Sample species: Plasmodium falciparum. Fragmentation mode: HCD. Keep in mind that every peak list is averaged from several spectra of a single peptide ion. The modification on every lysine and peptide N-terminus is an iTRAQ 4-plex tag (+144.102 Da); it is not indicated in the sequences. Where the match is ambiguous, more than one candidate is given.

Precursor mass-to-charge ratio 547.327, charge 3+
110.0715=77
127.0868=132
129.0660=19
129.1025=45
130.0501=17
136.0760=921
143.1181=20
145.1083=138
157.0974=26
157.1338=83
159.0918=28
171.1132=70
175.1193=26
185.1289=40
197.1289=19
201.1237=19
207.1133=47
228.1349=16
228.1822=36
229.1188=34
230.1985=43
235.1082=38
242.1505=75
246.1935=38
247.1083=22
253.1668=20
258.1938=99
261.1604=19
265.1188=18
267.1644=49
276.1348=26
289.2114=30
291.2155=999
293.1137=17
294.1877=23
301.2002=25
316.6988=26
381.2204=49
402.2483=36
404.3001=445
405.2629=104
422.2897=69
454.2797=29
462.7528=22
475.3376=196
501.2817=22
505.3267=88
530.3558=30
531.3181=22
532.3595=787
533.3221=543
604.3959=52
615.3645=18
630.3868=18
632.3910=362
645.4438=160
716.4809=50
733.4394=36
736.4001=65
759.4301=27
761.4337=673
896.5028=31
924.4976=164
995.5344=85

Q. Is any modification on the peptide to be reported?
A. Modifications to report: none.

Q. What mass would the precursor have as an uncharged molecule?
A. Applying (m/z − 1.00728) × 3 yields 1638.959 Da.

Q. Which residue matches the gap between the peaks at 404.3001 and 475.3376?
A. Taking the difference yields 71.0375, in agreement with alanine (A), residue mass 71.0371.

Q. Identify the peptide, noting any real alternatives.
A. LFQVEYALGAIK (confident, 99%)

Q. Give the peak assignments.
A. 291.2155 = y1; 404.3001 = y2; 475.3376 = y3; 532.3595 = y4; 645.4438 = y5; 716.4809 = y6; 258.1938 = b1; 405.2629 = b2; 533.3221 = b3; 632.3910 = b4; 761.4337 = b5; 924.4976 = b6; 995.5344 = b7; 615.3645 = b4-17; 230.1985 = a1; 505.3267 = a3; 604.3959 = a4; 733.4394 = a5; 896.5028 = a6; 129.0660 = int(GA); 143.1181 = int(LG-28); 157.1338 = int(AL-28); 171.1132 = int(LG); 185.1289 = int(AL); 201.1237 = int(VE-28); 207.1133 = int(YA-28); 228.1349 = int(QV); 229.1188 = int(VE); 235.1082 = int(YA); 242.1505 = int(ALG); 265.1188 = int(EY-28); 276.1348 = int(FQ); 293.1137 = int(EY); 136.0760 = Imm-Y; 145.1083 = intact tag

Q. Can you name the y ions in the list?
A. y1, y2, y3, y4, y5 and y6.

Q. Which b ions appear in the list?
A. b1, b2, b3, b4, b5, b6 and b7.

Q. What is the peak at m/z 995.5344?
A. m/z 995.5344 corresponds to b7, i.e. the first 7 residues (LFQVEYA), charge 1+.